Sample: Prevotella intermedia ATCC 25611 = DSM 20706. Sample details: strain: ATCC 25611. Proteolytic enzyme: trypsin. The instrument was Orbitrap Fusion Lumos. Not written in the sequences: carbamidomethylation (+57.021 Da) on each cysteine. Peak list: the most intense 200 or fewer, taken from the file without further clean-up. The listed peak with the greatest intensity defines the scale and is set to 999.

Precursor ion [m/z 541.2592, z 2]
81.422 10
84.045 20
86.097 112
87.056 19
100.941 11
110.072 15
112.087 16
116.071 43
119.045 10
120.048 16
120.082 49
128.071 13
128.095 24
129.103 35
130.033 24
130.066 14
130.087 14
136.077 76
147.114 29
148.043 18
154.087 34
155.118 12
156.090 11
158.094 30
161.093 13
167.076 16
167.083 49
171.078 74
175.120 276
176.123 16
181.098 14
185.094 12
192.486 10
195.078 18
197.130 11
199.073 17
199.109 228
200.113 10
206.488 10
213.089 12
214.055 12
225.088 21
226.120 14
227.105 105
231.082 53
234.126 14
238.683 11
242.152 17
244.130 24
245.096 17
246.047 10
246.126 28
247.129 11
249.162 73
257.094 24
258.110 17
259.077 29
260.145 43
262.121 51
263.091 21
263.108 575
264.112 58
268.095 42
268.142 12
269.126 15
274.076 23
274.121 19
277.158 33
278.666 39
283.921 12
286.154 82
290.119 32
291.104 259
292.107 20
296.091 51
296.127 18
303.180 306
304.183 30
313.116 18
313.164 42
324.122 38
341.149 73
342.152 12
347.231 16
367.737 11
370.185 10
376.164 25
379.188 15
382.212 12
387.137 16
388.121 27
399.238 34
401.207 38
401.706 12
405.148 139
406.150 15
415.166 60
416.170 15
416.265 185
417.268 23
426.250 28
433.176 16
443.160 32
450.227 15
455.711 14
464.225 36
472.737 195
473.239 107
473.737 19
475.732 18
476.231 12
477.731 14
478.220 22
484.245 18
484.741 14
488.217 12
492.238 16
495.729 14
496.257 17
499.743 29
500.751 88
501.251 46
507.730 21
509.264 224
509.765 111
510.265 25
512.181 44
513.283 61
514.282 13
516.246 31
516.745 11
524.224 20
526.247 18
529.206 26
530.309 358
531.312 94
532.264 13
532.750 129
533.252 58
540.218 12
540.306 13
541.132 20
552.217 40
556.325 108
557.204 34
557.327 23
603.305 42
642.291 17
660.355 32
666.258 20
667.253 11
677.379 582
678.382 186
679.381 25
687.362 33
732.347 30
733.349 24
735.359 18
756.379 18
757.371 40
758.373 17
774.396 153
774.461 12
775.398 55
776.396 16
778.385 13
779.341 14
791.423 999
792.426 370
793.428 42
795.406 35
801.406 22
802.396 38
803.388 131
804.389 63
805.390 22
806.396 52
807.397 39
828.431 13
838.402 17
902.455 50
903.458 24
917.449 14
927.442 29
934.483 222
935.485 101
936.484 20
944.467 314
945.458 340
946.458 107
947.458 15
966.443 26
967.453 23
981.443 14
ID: M[+15.9949]E[+14.0157]NFNIQR
P(correct): 90%
Lower-ranked matches: -
PTMs: oxidation on M1 and methylation on E2
Theoretical neutral mass: 1080.5022 Da
Mass error: +1.5 ppm
Bonds covered: 7 of 7
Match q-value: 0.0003
Observed mass: 1080.504 Da
Peak labels:
ion	m/z
Q-NH3 immonium	84.045
L/I immonium	86.097
N immonium	87.056
R-NH3 immonium	112.087
a1	120.048
F immonium	120.082
y1-NH3	158.094
y1	175.120
y1 iso1	176.123
b2-CH4SO	227.105
NF-CO internal	234.126
IQ internal	242.152
E[+14.0157]N internal	258.110
NF internal	262.121
a2	263.108
a2 iso1	264.112
y2-NH3	286.154
b2	291.104
b2 iso1	292.107
y2	303.180
y2 iso1	304.183
b3-CH4SO	341.149
b3-CH4SO iso1	342.152
NFN internal	376.164
b3-H2O	387.137
b3-NH3	388.121
y3-NH3	399.238
b3	405.148
b3 iso1	406.150
y3	416.265
y3 iso1	417.268
b4-CH4SO	488.217
precursor-CH4SO(2+)	509.264
precursor-CH4SO(2+) iso1	509.765
precursor-CH4SO(2+) iso2	510.265
y4-NH3	513.283
y4-NH3 iso1	514.282
a4	524.224
y4	530.309
y4 iso1	531.312
precursor-NH3(2+)	532.750
precursor-NH3(2+) iso1	533.252
b4	552.217
y5-NH3	660.355
b5	666.258
y5	677.379
y5 iso1	678.382
y5 iso2	679.381
y6-NH3	774.396
y6-NH3 iso1	775.398
y6-NH3 iso2	776.396
b6	779.341
y6	791.423
y6 iso1	792.426
y6 iso2	793.428
y7-NH3	917.449
y7	934.483
y7 iso1	935.485
y7 iso2	936.484